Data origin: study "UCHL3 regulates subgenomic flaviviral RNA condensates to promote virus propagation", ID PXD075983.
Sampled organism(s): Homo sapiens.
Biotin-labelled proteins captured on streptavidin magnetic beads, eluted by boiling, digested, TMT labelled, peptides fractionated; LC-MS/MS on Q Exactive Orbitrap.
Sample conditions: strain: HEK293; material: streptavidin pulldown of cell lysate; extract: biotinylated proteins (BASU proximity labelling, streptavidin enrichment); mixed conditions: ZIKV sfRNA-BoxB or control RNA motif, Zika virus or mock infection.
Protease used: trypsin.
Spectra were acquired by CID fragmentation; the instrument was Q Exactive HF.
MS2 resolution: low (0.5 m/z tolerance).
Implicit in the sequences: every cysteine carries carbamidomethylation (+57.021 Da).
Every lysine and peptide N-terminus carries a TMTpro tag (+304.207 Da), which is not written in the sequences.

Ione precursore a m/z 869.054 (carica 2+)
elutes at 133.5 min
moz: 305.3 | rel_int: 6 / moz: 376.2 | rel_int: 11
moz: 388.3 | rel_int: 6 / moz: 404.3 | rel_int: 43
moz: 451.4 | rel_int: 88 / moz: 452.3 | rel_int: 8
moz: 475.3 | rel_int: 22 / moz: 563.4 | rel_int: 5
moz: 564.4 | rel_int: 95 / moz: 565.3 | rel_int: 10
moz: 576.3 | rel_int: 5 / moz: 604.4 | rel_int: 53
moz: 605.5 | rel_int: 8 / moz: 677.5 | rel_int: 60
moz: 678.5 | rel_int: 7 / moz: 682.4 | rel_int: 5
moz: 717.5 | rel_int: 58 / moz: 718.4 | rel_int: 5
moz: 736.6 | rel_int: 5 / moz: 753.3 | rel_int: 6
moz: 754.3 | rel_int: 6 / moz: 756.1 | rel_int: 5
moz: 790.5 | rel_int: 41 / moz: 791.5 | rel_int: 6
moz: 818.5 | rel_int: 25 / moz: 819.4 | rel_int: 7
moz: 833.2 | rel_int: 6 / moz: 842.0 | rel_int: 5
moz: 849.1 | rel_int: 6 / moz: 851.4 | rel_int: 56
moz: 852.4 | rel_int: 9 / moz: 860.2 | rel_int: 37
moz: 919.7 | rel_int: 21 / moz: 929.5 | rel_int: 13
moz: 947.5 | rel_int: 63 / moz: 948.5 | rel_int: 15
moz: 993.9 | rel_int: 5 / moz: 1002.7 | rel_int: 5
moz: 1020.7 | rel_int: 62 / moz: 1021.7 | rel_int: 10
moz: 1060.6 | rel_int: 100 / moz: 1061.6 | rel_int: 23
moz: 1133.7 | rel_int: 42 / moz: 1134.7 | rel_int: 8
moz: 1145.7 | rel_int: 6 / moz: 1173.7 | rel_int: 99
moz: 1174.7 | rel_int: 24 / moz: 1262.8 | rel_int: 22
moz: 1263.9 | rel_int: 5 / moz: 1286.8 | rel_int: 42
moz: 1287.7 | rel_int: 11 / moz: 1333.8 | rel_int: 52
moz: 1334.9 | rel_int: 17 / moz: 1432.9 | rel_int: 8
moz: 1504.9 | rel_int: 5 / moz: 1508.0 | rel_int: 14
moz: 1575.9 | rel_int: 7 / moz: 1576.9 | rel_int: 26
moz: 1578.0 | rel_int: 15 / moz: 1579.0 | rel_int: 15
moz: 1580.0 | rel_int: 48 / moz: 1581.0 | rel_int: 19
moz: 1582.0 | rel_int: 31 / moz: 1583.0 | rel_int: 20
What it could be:
1. VAEITELILK, 99%
Mods: only the fixed ones
Elemental formula: C68[13C]14H143N13[15N]4O22
Explained intensity: 78%
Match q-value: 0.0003
Species: Homo sapiens
Residues whose order the peaks leave open: none
Peak annotations: {"a1": 376.2, "b1": 404.3, "y1": 451.4, "y1 M+1": 452.3, "b2": 475.3, "y2": 564.4, "y2 M+1": 565.3, "a3": 576.3, "b3": 604.4, "b3 M+1": 605.5, "y3": 677.5, "y3 M+1": 678.5, "b4": 717.5, "b4 M+1": 718.4, "y4": 790.5, "y4 M+1": 791.5, "b5": 818.5, "b5 M+1": 819.4, "precursor-H2O 2+": 860.2, "y5": 919.7, "b6-H2O": 929.5, "b6": 947.5, "b6 M+1": 948.5, "y6-H2O": 1002.7, "y6": 1020.7, "y6 M+1": 1021.7, "b7": 1060.6, "b7 M+1": 1061.6, "y7": 1133.7, "y7 M+1": 1134.7, "a8": 1145.7, "b8": 1173.7, "b8 M+1": 1174.7, "y8": 1262.8, "y8 M+1": 1263.9, "b9": 1286.8, "b9 M+1": 1287.7, "y9": 1333.8, "y9 M+1": 1334.9}